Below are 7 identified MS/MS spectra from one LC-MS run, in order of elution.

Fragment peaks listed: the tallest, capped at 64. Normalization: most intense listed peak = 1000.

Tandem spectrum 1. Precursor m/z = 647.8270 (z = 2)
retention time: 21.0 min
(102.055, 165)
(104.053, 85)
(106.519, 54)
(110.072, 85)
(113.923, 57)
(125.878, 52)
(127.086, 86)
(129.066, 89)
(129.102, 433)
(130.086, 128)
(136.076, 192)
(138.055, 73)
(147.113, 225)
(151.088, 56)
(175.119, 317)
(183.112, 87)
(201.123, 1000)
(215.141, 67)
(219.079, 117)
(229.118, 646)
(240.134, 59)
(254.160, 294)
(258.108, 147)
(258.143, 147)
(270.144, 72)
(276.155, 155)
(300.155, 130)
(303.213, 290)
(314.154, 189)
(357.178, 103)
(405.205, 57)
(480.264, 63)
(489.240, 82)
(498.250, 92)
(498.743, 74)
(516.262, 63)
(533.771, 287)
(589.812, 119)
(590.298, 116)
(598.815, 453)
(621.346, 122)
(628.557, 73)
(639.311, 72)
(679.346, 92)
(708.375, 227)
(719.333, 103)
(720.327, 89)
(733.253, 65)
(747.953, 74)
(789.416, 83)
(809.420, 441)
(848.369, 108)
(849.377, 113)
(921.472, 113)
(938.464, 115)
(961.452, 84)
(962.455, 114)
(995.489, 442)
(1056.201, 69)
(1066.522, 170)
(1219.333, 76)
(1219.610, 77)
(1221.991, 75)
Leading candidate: DLAGETSGNFKR
Probability: 90%
Lower-ranked matches: none in contention
Mass error: +6.3 ppm | Cleavages seen: 9 of 11
Identified fragments: 102.06 [imm E], 129.07 [int AG], 175.12 [y1], 201.12 [a2], 229.12 [b2], 258.11 [int AGE], 300.16 [b3], 303.21 [y2], 357.18 [b4], 489.24 [y9-H2O++], 498.25 [y9++], 533.77 [y10++], 590.30 [y11++], 621.35 [y5], 639.31 [precursor-NH3++], 708.38 [y6], 809.42 [y7], 938.46 [y8], 995.49 [y9], 1066.52 [y10]

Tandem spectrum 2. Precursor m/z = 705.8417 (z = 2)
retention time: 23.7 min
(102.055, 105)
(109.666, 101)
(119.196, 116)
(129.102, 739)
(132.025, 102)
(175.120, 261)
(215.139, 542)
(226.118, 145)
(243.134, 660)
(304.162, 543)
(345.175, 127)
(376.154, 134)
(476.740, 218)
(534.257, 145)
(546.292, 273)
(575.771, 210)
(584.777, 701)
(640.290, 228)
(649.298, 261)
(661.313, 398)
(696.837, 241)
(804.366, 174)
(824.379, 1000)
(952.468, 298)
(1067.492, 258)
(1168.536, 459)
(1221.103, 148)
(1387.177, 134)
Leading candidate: LETDKYDLEER
Probability: 99%
Lower-ranked matches: none in contention
Mass error: +1.0 ppm | Cleavages seen: 9 of 10
Identified fragments: 102.06 [imm E], 175.12 [y1], 215.14 [a2], 243.13 [b2], 304.16 [y2], 345.18 [int TDK], 476.74 [y7++], 534.26 [y8++], 546.29 [y4], 575.77 [y9-H2O++], 584.78 [y9++], 640.29 [y10-H2O++], 649.30 [y10++], 661.31 [y5], 696.84 [precursor-H2O++], 824.38 [y6], 952.47 [y7], 1067.49 [y8], 1168.54 [y9]

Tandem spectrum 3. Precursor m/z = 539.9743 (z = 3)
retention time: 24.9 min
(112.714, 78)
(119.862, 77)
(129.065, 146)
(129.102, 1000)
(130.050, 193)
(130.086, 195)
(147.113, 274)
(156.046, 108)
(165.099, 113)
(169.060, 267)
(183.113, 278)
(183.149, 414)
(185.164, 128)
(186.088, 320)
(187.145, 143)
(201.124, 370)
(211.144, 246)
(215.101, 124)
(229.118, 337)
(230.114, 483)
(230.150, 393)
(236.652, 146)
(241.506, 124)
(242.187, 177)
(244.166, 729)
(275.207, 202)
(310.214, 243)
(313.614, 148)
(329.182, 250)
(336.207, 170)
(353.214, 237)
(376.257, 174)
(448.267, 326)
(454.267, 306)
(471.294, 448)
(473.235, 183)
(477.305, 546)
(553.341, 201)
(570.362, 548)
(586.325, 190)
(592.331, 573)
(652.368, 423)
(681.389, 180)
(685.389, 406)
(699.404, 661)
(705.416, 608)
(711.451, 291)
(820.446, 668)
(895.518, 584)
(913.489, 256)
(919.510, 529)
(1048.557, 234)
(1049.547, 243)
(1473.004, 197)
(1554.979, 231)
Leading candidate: KLTQVEVDLDTTKK
Probability: 99%
Lower-ranked matches: none in contention
Mass error: +1.6 ppm | Cleavages seen: 11 of 13
Identified fragments: 129.10 [y1-H2O], 130.09 [y1-NH3], 147.11 [y1], 201.12 [int VE-CO], 215.10 [int VD], 229.12 [int VE], 230.11 [int TQ], 230.15 [y4-H2O++], 242.19 [b2], 275.21 [y2], 329.18 [int TQV], 353.21 [y6++], 376.26 [y3], 454.27 [b4-NH3], 471.29 [b4], 477.31 [y4], 553.34 [b5-NH3], 570.36 [b5], 592.33 [y5], 681.39 [b6-H2O], 699.40 [b6], 705.42 [y6], 820.45 [y7], 919.51 [y8], 1048.56 [y9]

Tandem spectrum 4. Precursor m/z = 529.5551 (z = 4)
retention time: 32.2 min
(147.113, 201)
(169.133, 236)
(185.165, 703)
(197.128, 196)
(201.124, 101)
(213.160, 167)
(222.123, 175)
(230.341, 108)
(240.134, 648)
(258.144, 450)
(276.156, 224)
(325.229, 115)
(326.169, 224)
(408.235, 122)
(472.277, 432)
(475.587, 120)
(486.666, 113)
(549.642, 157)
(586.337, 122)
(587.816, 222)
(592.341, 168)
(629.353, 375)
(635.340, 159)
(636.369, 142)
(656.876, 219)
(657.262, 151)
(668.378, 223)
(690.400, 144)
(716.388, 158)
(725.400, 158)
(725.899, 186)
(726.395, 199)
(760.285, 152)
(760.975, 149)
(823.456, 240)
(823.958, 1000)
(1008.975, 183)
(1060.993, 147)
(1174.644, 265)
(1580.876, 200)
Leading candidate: IVEKPVHIDRPVPYPVEK
Probability: 90%
Lower-ranked matches: none in contention
Mass error: +1.2 ppm | Cleavages seen: 7 of 17
Identified fragments: 147.11 [y1], 185.17 [a2], 213.16 [b2], 258.14 [y2-H2O], 276.16 [y2], 326.17 [int PVE], 472.28 [y4], 635.34 [y5], 716.39 [y12-H2O++], 725.40 [y12++], 725.90 [y12++ M+1], 726.40 [y12++ M+2], 823.46 [y14++]

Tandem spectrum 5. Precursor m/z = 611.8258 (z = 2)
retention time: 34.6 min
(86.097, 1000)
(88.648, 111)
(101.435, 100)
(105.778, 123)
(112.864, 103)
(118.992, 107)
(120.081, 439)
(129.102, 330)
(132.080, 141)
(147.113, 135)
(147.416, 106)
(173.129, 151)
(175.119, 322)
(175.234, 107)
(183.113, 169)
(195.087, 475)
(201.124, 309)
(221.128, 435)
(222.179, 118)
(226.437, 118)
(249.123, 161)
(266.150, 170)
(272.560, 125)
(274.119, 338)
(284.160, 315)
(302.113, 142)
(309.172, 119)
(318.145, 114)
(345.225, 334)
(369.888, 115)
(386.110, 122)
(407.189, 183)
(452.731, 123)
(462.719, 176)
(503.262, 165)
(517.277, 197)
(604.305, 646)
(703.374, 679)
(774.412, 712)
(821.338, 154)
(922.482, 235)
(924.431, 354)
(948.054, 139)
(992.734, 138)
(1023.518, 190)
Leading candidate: LSTFAVSGDVAR
Probability: 99%
Lower-ranked matches: none in contention
Mass error: +1.4 ppm | Cleavages seen: 7 of 11
Identified fragments: 86.10 [imm L/I], 120.08 [imm F], 173.13 [a2], 175.12 [y1], 183.11 [b2-H2O], 201.12 [b2], 221.13 [int TF-CO], 249.12 [int TF], 284.16 [b3-H2O], 345.23 [y3], 452.73 [y9-NH3++], 517.28 [y5], 604.31 [y6], 703.37 [y7], 774.41 [y8]

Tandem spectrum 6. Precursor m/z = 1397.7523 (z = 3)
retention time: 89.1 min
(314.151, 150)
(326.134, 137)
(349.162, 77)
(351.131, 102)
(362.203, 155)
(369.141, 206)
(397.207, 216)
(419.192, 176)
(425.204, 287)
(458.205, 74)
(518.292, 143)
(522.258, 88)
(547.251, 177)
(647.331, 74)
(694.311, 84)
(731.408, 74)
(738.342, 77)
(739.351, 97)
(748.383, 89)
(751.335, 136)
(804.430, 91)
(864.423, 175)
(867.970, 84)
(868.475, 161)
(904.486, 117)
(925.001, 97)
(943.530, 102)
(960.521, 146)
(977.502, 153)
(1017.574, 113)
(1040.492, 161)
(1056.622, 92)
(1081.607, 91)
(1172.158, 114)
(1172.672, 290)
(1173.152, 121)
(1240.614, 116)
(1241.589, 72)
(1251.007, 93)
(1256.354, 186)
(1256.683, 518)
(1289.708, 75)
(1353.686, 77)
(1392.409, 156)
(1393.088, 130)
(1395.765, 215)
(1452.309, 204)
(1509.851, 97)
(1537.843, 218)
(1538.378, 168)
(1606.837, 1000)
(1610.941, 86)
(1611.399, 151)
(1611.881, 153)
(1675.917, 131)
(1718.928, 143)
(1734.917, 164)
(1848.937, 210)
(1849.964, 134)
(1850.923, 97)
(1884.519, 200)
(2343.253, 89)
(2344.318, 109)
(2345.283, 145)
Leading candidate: (pyro)-QVDVPSFSGAFGILPNHVPTLAILKPGVITVYETEGVSQK
Probability: 90%
Lower-ranked matches: none in contention
Mass error: +1.1 ppm | Cleavages seen: 15 of 39
Identified fragments: 326.13 [b3], 349.16 [int PNH], 362.20 [y3], 397.21 [a4], 419.19 [int PSFS], 425.20 [b4], 518.29 [y5], 522.26 [b5], 547.25 [int PSFSGA], 647.33 [y6], 738.34 [b7-H2O], 748.38 [y7], 867.97 [y16++], 868.48 [y16++ M+1], 1040.49 [y9], 1172.16 [y22++], 1240.61 [y11], 1353.69 [y12], 1395.77 [y26++], 1452.31 [y27++], 1606.84 [y15], 1734.92 [y16], 1848.94 [b18]

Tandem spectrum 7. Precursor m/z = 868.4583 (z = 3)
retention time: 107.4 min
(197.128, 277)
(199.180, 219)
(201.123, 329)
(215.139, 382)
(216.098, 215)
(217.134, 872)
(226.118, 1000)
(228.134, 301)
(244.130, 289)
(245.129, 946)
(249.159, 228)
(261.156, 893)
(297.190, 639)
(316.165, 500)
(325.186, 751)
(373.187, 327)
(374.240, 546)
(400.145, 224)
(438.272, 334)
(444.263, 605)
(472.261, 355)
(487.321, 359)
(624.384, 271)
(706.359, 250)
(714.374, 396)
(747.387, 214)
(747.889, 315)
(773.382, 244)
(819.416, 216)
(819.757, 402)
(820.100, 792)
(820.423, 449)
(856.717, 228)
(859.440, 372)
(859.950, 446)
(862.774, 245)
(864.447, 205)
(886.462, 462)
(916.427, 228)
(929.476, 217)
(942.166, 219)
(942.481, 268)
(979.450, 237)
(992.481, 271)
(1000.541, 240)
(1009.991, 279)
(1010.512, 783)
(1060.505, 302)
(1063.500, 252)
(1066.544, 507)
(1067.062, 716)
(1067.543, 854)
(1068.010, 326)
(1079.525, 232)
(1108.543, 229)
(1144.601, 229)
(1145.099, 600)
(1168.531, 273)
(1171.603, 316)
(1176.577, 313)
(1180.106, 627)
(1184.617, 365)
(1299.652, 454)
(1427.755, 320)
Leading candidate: FPAGVLYEDAIKDGQILC(mmts)HLINK
Probability: 90%
Lower-ranked matches: none in contention
Mass error: +9.3 ppm | Cleavages seen: 16 of 22
Identified fragments: 217.13 [a2], 226.12 [int PAG], 228.13 [int IN], 244.13 [y2-NH3], 245.13 [b2], 261.16 [y2], 316.17 [b3], 325.19 [int PAGV], 373.19 [b4], 374.24 [y3], 400.15 [int LC(mmts)H], 438.27 [int PAGVL], 444.26 [a5], 472.26 [b5], 487.32 [y4], 624.38 [y5], 714.37 [y12++], 773.38 [y6], 859.44 [b16++], 862.77 [precursor-NH3+++], 886.46 [y7], 992.48 [b9], 1009.99 [y17++], 1063.50 [b10], 1066.54 [y18++], 1144.60 [y20++], 1145.10 [y20++ M+1], 1171.60 [y21-NH3++], 1176.58 [b11], 1180.11 [y21++], 1184.62 [y10], 1299.65 [y11], 1427.76 [y12]

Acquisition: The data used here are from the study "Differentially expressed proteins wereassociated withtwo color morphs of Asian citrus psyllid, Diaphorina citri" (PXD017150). Source species: Diaphorina citri. Digest: trypsin. The instrument was Q Exactive.